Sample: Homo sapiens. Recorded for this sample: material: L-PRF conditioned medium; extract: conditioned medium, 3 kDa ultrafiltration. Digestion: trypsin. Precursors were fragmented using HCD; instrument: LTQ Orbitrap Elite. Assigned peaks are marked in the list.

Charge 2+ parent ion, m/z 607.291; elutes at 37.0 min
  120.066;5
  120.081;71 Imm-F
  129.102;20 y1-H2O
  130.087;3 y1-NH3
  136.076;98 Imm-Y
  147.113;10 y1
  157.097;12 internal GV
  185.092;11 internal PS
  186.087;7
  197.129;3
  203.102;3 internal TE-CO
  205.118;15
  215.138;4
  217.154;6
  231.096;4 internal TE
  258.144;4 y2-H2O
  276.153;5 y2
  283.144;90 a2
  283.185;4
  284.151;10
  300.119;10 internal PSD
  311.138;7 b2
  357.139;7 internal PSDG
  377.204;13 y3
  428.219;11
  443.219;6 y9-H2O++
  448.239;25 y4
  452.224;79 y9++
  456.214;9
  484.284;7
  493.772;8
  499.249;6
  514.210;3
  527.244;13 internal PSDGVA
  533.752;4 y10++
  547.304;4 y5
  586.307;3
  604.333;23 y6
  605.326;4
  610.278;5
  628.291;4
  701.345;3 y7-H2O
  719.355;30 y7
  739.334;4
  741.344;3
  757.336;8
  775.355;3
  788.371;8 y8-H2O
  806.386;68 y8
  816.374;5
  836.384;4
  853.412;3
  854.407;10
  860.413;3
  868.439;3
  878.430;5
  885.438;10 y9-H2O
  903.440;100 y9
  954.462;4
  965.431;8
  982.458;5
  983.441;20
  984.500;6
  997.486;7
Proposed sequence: FYPSDGVATEK, 99%
Chemical formula: C55H80N12O19 | Monoisotopic mass: 1212.5663 Da | Backbone bonds with an ion: 10 of 10 | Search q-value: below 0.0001 | Protein match: Transketolase (TKT, P29401) | Location: 446-456 | Measured neutral mass: 1212.567 Da | Termini: one end was not made by the enzyme | Order taken from the database: none